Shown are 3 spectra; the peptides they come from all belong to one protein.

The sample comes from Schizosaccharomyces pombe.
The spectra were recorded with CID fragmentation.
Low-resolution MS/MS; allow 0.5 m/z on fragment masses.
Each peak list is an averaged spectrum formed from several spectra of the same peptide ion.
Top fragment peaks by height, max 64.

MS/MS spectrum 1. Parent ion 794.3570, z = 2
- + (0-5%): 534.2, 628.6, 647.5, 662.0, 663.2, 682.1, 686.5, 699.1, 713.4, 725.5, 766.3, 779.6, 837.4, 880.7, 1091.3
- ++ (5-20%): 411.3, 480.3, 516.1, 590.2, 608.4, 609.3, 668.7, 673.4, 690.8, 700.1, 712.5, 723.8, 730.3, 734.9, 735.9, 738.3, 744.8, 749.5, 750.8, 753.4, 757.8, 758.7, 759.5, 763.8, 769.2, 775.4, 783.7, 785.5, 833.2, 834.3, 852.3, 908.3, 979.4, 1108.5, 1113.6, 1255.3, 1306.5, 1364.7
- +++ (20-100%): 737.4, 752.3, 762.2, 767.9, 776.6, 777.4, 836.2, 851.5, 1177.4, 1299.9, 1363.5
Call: SHGEGGNLVGAEM[Oxidation]EGK, firm, 99%
Fragment assignments: 411.3 [b4], 480.3 [y4], 609.3 [y5], 737.4 [y7], 738.3 [y7 13C], 750.8 [y15 2+], 752.3 [b8], 753.4 [b8 13C], 785.5 [p-H2O 2+], 833.2 [b9-H2O], 834.3 [b9-NH3], 836.2 [y8], 851.5 [b9], 908.3 [b10], 979.4 [b11], 1091.3 [b12-NH3], 1108.5 [b12], 1177.4 [y12], 1255.3 [b13], 1306.5 [y13], 1363.5 [y14], 1364.7 [y14 13C]

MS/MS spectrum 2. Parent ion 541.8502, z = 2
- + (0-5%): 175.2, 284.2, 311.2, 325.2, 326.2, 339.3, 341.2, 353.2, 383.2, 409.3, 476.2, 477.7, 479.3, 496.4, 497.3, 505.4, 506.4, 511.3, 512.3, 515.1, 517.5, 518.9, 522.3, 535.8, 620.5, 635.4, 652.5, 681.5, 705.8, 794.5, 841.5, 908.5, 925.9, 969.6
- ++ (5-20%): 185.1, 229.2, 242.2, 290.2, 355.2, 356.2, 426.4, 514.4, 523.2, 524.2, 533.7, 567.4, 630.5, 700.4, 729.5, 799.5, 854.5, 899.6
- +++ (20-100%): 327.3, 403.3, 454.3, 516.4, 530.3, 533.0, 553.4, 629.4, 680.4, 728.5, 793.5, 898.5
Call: LAGIVLLLDR, firm, 99%
Fragment assignments: 175.2 [y1], 185.1 [b2], 242.2 [b3], 290.2 [y2], 327.3 [a4], 355.2 [b4], 403.3 [y3], 454.3 [b5], 516.4 [y4], 517.5 [y4 13C], 533.0 [p-H2O 2+], 567.4 [b6], 629.4 [y5], 630.5 [y5 13C], 652.5 [a7], 680.4 [b7], 681.5 [b7 13C], 728.5 [y6], 729.5 [y6 13C], 793.5 [b8], 794.5 [b8 13C], 841.5 [y7], 898.5 [y8], 899.6 [y8 13C], 908.5 [b9], 969.6 [y9]

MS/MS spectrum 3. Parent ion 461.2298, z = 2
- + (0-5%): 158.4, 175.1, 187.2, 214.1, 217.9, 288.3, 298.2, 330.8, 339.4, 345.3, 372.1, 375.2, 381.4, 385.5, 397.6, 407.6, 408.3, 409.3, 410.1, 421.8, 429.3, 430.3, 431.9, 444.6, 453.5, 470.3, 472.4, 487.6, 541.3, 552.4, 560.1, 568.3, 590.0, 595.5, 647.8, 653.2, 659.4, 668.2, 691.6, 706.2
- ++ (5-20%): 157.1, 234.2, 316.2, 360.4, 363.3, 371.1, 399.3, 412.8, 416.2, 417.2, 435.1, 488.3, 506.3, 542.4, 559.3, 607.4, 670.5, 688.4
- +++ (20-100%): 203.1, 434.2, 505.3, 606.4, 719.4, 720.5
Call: SDLTAAESK, firm, 99%
Fragment assignments: 175.1 [a2], 203.1 [b2], 234.2 [y2], 316.2 [b3], 345.3 [y3-H2O], 360.4 [y7 2+], 363.3 [y3], 399.3 [b4-H2O], 416.2 [y4-H2O], 417.2 [b4], 434.2 [y4], 435.1 [y4 13C], 470.3 [b5-H2O], 488.3 [b5], 505.3 [y5], 506.3 [y5 13C], 541.3 [b6-H2O], 559.3 [b6], 606.4 [y6], 607.4 [y6 13C], 688.4 [b7], 719.4 [y7], 720.5 [y7 13C]

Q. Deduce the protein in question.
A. Orotate phosphoribosyltransferase (ura5, O94331).

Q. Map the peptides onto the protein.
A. SHGEGGNLVGAEMEGK (103-118), LAGIVLLLDR (147-156), SDLTAAESK (195-203).

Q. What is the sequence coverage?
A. The protein has 215 residues and they cover 35 of them (16%).